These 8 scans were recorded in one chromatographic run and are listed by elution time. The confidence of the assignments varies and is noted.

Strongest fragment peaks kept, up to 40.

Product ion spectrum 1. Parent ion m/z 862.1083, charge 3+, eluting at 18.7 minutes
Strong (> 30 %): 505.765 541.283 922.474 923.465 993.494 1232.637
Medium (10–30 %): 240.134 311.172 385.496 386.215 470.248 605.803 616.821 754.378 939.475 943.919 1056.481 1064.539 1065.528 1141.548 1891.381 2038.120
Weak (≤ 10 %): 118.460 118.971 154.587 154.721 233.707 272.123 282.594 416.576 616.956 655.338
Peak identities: int(APA) (240.134), int(AAE) (272.123), int(APAA) (311.172), y3 (386.215), b9^2+ (470.248), b10^2+ (505.765), b11^2+ (541.283), b12^2+ (605.803), y13^2+ (616.821), y7 (754.378), y9 (922.474), b9 (939.475), y10 (993.494), y11 (1064.539), y13 (1232.637)
Peptide call: K[+43.0058]AKEEAPAAAAEAAPAAAPAPAAEPNR - 30%; alternatively [+43.0058]-KAKEEAPAAAAEAAPAAAPAPAAEPNR - 5%
Same sequence; the site is what is uncertain.
Measured neutral mass: 2583.303 Da

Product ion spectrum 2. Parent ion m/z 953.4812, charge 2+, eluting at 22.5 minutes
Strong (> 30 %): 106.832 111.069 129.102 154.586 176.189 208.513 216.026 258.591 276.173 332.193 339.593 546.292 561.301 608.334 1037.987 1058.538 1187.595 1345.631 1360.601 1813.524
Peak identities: y1-18 (129.102), b2 (276.173), y3 (332.193), y5 (546.292), b5 (561.301), y10 (1058.538), y11 (1187.595)
Peptide call: FKGEVSAEGDQLVVN[+0.9840]GQK - 90%
Modifications: deamidation on N15
Matched intensity: 35%
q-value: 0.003
Measured neutral mass: 1904.948 Da
Order taken from the database: F1-K2, G3-V5, S6-A7, G9-V13, V14-N15, G16-K18

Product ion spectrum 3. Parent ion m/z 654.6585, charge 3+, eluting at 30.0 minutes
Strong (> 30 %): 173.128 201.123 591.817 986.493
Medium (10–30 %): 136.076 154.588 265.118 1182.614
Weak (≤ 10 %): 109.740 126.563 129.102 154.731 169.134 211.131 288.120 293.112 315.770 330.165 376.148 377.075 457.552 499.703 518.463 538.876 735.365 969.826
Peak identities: y1-18 (129.102), immonium Y (136.076), a2 (173.128), b2 (201.123), int(YT) (265.118), int(EY) (293.112), b3 (330.165), y11^2+ (591.817), y14^2+ (735.365), y9 (986.493), y11 (1182.614)
Peptide call: TVEYTADPVN[+0.9840]GFNAVVHK - 65%; alternatively TVEYTADPVNGFN[+0.9840]AVVHK - 10%
Same sequence; the site is what is uncertain.
Measured neutral mass: 1960.954 Da

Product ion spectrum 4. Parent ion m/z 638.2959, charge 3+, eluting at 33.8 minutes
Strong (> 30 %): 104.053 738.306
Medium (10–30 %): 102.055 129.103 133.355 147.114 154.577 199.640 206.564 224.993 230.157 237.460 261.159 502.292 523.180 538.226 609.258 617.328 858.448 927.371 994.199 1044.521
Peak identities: immonium E (102.055), immonium M (104.053), y1-18 (129.103), y1 (147.114), y2 (261.159), y4 (502.292), b5 (538.226), b6 (609.258), y5 (617.328), b7 (738.306), y9 (1044.521)
Peptide call: HN[+0.9840]DAVAEMGEQIDQLNK - 95%
Modifications: deamidation on N2
Matched intensity: 69%
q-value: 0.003
Measured neutral mass: 1911.866 Da
Order taken from the database: H1-V5, G9-I12, Q14-L15

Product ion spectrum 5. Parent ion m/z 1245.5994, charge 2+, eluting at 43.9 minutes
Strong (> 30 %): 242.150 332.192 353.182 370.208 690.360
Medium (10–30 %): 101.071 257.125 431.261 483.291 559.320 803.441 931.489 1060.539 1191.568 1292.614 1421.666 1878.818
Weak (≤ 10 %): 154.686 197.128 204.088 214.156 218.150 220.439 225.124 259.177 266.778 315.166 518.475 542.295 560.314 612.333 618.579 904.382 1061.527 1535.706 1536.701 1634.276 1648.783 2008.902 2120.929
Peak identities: immonium Q (101.071), a2 (214.156), y2 (218.150), b2-17 (225.124), b2 (242.150), int(QQ) (257.125), y3-17 (315.166), y3 (332.192), b3-17 (353.182), b3 (370.208), y4 (431.261), b4 (483.291), y5-17 (542.295), y5 (559.320), b5 (612.333), y6 (690.360), y7 (803.441), y8 (931.489), y9 (1060.539), y10 (1191.568), y11 (1292.614), y12 (1421.666), y13 (1536.701)
Peptide call: IQQIENDLDQ[+0.9840]TMEQLMQVNAK - 40%; alternatively IQQIEN[+0.9840]DLDQTMEQLMQVNAK - 40%; alternatively IQQIENDLDQTMEQLMQVNAK with an M+1 precursor - 5%
A deamidated peptide is hard to tell from a heavier isotope of the unmodified one.
Measured neutral mass: 2489.184 Da

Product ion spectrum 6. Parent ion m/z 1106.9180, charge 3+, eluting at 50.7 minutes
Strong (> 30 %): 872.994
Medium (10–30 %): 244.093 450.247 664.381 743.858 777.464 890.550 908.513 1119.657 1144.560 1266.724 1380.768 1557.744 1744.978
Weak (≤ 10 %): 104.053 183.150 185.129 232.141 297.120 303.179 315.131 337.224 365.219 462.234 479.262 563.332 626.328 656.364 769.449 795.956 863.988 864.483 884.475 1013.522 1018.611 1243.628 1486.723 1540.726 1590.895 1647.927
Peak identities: immonium M (104.053), b2 (185.129), y2 (232.141), int(NE) (244.093), int(NEA-18) (297.120), y3 (303.179), int(NEA) (315.131), y4 (450.247), y5 (563.332), b6 (656.364), y6 (664.381), b13^2+ (743.858), b7 (769.449), y7 (777.464), y14^2+ (795.956), b8 (884.475), y8 (890.550), b9 (1013.522), y9 (1018.611), y10 (1119.657), b10 (1144.560), b11 (1243.628), y11 (1266.724), y12 (1380.768), b13 (1486.723), b14-17 (1540.726), b14 (1557.744), y14 (1590.895), y15 (1647.927)
Peptide call: LAVDKELDEMVNEAP[+15.9949]GPINFTQLLTLFAGR with an M+1 precursor - 90%
Modifications: oxidation on P15
Matched intensity: 59%
Measured neutral mass: 3317.732 Da (M+1 peak)
Order taken from the database: L1-A2, V3-E6, N12-E13, P17-I18, G29-R30

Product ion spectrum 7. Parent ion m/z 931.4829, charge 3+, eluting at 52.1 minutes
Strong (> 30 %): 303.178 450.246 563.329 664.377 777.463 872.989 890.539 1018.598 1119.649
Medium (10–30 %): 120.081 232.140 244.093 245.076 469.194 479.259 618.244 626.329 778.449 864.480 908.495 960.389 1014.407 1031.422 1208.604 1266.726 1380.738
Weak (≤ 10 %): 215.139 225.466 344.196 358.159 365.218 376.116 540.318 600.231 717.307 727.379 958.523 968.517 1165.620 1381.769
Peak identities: immonium F (120.081), a2 (215.139), y2 (232.140), int(NE) (244.093), int(DE) (245.076), y3 (303.178), b3 (358.159), int(DEM) (376.116), y4 (450.246), b4-18 (469.194), y5 (563.329), b5-18 (600.231), b5 (618.244), y6 (664.377), b6 (717.307), y7 (777.463), y8 (890.539), b8 (960.389), b9-17 (1014.407), y9 (1018.598), b9 (1031.422), y10 (1119.649), y22-18^2+ (1208.604), y11 (1266.726), y12 (1380.738)
Peptide call: ELDEMVNEAP[+15.9949]GPINFTQLLTLFAGR with an M+1 precursor - 85%; alternatively ELDEMVNEAPGP[+15.9949]INFTQLLTLFAGR with an M+1 precursor - 5%
Same sequence; the site is what is uncertain.
Modifications: oxidation on P10
Matched intensity: 73%
Measured neutral mass: 2791.427 Da (M+1 peak)
Order taken from the database: E1-D3, E4-M5, N7-E8, P10-I13, G24-R25

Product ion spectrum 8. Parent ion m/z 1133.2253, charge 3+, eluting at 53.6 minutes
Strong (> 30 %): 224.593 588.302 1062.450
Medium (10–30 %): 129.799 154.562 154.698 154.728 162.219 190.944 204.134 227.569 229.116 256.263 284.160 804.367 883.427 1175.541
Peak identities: y2 (204.134), b3-18 (284.160), y6 (588.302), y8 (804.367), y10 (1062.450), y11 (1175.541)
Peptide call: ISTILNTM[+15.9949]GQLFDDAELQTLIEETDPEGTGK with an M+2 precursor - 60%
Measured neutral mass: 3396.654 Da (M+2 peak)

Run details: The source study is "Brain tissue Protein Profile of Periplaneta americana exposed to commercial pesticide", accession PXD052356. Source organism: Periplaneta americana. Proteome of brain tissue from American cockroaches killed by exposure to a commercial pesticide (Laxman Rekha) was profiled to identify proteins expressed under pesticide stress. A single pooled brain lysate from treated insects was analysed. Proteolytic enzyme: trypsin. Setup: Q Exactive, HCD.